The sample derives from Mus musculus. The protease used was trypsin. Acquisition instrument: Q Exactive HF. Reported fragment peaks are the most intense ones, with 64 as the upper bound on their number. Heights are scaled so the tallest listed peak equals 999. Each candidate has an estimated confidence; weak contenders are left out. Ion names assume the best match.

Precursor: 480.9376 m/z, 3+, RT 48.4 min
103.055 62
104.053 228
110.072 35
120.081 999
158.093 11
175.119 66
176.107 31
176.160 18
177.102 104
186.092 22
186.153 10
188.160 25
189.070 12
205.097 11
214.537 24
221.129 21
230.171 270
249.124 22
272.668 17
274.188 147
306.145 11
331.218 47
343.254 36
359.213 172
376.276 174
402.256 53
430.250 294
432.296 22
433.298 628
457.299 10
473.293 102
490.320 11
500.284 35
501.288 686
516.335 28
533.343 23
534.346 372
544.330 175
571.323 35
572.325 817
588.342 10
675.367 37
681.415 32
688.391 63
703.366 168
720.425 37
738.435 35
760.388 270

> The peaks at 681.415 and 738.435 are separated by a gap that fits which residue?
The residue matching the gap of 57.020 is glycine (G), residue mass 57.021.

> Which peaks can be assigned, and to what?
104.053 imm M; 120.081 imm F; 177.102 int GF-28; 189.070 int MG; 205.097 int GF; 221.129 int FT-28; 230.171 tag ion; 249.124 int FT; 306.145 int GFT; 331.218 a1; 359.213 b1; 376.276 y1; 402.256 a2; 430.250 b2; 433.298 y2; 473.293 a3; 501.288 b3; 516.335 y3-18; 534.346 y3; 544.330 a4; 572.325 b4; 675.367 a5; 681.415 y4; 703.366 b5; 720.425 y5-18; 738.435 y5; 760.388 b6

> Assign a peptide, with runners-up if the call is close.
[TMT6plex]-EAAAMGFTGK[TMT6plex] (confidence 0.99)

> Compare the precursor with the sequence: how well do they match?
The m/z should be 480.9356 in theory, so the error is +4.3 ppm.

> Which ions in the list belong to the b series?
b1, b2, b3, b4, b5 and b6.

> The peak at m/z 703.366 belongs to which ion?
The annotation at m/z 703.366 is b5, which stands for the first 5 residues (EAAAM), charge 1+.